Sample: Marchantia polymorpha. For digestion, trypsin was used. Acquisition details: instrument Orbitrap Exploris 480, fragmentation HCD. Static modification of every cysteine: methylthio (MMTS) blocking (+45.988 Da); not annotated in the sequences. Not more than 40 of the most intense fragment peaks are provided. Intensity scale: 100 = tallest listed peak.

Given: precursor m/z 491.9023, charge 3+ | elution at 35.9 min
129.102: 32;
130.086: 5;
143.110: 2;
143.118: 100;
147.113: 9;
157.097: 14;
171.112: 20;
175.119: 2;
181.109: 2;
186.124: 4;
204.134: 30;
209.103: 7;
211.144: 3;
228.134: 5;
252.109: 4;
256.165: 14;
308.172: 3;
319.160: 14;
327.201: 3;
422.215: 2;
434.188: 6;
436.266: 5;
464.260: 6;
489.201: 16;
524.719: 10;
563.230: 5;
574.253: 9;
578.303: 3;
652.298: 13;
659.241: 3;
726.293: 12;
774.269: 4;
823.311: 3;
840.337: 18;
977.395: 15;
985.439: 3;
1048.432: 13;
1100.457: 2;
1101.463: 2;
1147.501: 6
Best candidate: AVGVVAHNYEDDGK, confident, 99%
Mods: none | Calculated mass: 1472.6896 Da | Precursor error: -3.0 ppm | Share of listed intensity explained: 92% | From protein: AAA+ ATPase domain-containing protein (AXG93_2752s1710, A0A176VWA3) | Protein positions: 602-615 | Neutral mass: 1472.685 Da
Fragment matches:
y1-H2O: 129.102
y1-NH3: 130.086
a2: 143.118
y1: 147.113
internal-VG: 157.097
b2: 171.112
internal-AH-CO: 181.109
y2-H2O: 186.124
y2: 204.134
internal-AH: 209.103
b3: 228.134
internal-HN: 252.109
internal-VGV: 256.165
internal-VAH: 308.172
y3: 319.160
b4: 327.201
internal-VAHN: 422.215
y4: 434.188
y8^2+: 489.201
y9^2+: 524.719
y5: 563.230
y10^2+: 574.253
y12^2+: 652.298
y6: 726.293
y7-NH3: 823.311
y7: 840.337
y8: 977.395
y9: 1048.432
y10: 1147.501